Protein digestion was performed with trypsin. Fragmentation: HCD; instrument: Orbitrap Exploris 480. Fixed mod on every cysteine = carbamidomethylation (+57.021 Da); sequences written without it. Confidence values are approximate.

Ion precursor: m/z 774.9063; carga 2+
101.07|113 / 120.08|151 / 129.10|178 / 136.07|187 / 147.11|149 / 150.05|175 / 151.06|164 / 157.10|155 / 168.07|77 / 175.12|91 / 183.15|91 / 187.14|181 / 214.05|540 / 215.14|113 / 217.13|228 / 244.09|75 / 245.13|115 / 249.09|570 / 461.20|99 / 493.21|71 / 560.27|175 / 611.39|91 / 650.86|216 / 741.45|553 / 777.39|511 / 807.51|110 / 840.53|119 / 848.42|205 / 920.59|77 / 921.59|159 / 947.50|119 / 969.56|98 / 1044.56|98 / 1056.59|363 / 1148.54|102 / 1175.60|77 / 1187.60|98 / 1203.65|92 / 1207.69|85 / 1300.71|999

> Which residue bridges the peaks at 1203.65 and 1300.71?
The residue matching the gap of 97.06 is proline (P), residue mass 97.05.

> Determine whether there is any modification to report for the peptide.
Yes, this peptide carries oxidation on M2.

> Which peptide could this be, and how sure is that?
1. TM[Oxidation]PFSEVPLGDIVK, very high, 99%

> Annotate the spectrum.
imm F (120.08); y1-H2O (129.10); y1 (147.11); internal PF-CO (217.13); internal PF (245.13); b2 (249.09); internal PFSE (461.20); b4 (493.21); internal PFSEV (560.27); y12++ (650.86); y7 (741.45); y8 (840.53); y9 (969.56); y10 (1056.59); y11 (1203.65); y12 (1300.71)

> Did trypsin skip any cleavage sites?
Missed cleavages: none.